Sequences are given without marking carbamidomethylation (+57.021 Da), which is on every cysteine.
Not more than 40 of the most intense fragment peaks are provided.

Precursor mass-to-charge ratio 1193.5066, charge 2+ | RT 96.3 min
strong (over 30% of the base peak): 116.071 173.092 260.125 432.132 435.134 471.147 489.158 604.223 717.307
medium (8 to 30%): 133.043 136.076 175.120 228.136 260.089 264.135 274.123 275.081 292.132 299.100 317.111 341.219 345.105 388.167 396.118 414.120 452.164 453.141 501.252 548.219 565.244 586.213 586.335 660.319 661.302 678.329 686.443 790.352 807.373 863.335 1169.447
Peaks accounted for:
y1 116.071
y2 173.092
y3 260.125
y7 604.223
y8 717.307
b2 292.132
b3 452.164
b4 565.244
b5 678.329
b6 807.373
y7-H2O 586.213
b2-H2O 274.123
b3-NH3 435.134
b4-NH3 548.219
b5-H2O 660.319
b5-NH3 661.302
b6-NH3 790.352
a2 264.135
internal-NL 228.136
internal-GDS 260.089
internal-CN 275.081
internal-GDSG 317.111
internal-NLI 341.219
internal-GDGD 345.105
internal-ICN 388.167
internal-ICNL 501.252
Imm-C(cam) 133.043
Imm-Y 136.076
Candidates:
* QYCLIECSDICNLIGDGDSGP: 0.99
Monoisotopic mass: 2384.9923 Da; Mass error: +2.7 ppm; Matched intensity: 75%; Protein's organism: Marchantia polymorpha; Stretches of unproven order: Q1-Y2, C7-L13, G15-D18

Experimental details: Organism: Marchantia polymorpha. Proteins were cut into peptides with trypsin. Acquisition: HCD on Q Exactive.